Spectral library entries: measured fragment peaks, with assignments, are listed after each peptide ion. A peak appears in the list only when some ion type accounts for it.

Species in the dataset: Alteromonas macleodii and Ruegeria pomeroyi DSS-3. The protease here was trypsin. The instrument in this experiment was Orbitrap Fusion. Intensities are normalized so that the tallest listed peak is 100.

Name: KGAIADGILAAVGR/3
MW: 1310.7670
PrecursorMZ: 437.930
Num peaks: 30
157.133 11 internal-AI-CO
158.092 11 y1-NH3
171.113 4 internal-GI
175.119 24 y1
185.128 12 internal-AI
215.114 15 y2-NH3
232.140 15 y2
242.149 5 internal-GAI
256.166 6 internal-AIA
257.161 4 b3
313.187 3 internal-GAIA
314.182 8 y3-NH3
331.209 29 y3
342.249 4 a4
357.177 3 internal-IADG
370.246 7 b4
385.220 3 y4-NH3
402.246 64 y4
441.283 13 b5
456.259 3 y5-NH3
473.283 100 y5
538.300 5 b6-H2O
556.309 7 b6
585.339 5 a7
586.367 48 y6
595.317 4 b7-H2O
613.330 38 b7
698.420 13 a8
726.414 48 b8
839.497 9 b9
P(correct): 99%

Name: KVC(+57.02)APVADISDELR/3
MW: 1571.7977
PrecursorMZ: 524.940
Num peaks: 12
175.119 38 y1
288.203 32 y2
383.192 13 internal-PVAD
417.245 26 y3
459.238 51 b4
532.273 23 y4
619.304 100 y5
655.359 24 b6
732.387 23 y6
841.422 38 b8
847.413 22 y7
918.451 15 y8
P(correct): 99%

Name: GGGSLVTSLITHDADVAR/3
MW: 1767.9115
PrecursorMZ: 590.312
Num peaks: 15
175.119 82 y1
241.093 29 b4-H2O
259.104 24 b4
345.225 44 y3
354.177 26 b5-H2O
442.714 25 y8++
531.289 37 y5
599.313 22 y11++
646.314 41 y6
649.838 55 y12++
699.369 30 y13++
699.872 31 y13++ M+1
783.373 54 y7
884.421 100 y8
997.504 42 y9
P(correct): 99%